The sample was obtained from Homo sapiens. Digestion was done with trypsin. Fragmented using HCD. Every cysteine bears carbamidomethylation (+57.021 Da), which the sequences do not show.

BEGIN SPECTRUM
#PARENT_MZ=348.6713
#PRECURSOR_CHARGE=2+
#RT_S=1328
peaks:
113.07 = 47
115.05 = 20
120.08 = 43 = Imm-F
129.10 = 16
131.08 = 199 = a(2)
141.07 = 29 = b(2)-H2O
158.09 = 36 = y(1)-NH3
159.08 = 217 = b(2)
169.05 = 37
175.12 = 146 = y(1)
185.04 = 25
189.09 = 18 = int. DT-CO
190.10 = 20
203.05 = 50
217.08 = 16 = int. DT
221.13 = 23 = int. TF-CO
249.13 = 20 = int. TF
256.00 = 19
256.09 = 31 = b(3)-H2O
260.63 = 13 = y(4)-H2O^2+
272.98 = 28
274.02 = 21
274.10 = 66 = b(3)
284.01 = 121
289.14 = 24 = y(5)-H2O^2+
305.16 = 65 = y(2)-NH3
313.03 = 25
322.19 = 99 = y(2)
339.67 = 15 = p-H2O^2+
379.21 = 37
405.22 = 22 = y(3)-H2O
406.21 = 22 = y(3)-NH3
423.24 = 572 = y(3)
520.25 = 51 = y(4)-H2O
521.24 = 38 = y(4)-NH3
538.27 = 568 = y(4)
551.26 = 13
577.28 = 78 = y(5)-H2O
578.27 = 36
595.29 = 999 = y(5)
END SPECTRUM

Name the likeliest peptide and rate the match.
#1 TGDTFR - 99%